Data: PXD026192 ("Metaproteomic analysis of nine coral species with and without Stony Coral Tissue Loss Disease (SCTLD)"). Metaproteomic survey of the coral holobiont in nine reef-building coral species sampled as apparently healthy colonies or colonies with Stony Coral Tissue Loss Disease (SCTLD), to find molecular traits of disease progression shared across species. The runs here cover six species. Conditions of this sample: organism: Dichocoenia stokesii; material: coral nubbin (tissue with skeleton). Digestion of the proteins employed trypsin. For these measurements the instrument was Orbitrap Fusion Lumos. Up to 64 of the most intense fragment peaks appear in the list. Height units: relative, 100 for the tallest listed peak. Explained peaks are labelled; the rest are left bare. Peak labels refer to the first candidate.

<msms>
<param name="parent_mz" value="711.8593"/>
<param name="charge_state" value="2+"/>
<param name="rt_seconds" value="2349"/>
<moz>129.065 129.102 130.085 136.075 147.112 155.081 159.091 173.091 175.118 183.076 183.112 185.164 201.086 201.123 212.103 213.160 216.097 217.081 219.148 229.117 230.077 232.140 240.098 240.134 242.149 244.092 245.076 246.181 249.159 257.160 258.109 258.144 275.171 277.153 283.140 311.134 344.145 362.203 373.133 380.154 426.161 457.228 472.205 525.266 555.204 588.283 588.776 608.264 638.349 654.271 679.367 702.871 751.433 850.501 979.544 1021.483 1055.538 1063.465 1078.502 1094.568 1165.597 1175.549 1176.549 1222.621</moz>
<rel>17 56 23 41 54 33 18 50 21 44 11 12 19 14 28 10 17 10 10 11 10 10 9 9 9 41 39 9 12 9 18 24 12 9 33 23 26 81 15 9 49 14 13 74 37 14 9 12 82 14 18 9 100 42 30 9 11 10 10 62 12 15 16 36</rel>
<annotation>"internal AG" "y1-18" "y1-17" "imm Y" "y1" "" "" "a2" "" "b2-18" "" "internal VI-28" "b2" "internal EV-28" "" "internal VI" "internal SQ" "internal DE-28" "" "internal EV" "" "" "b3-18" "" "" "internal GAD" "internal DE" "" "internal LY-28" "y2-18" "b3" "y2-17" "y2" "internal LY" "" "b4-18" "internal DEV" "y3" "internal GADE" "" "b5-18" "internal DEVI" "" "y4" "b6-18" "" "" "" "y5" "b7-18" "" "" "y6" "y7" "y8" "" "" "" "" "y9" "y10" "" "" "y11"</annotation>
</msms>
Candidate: EAGADEVILYSQK (secure)
Chemical formula: C62H99N15O23
Calculated monoisotopic mass: 1421.7038 Da
Backbone bonds with an ion: 11 of 12
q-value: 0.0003
Neutral mass: 1421.704 Da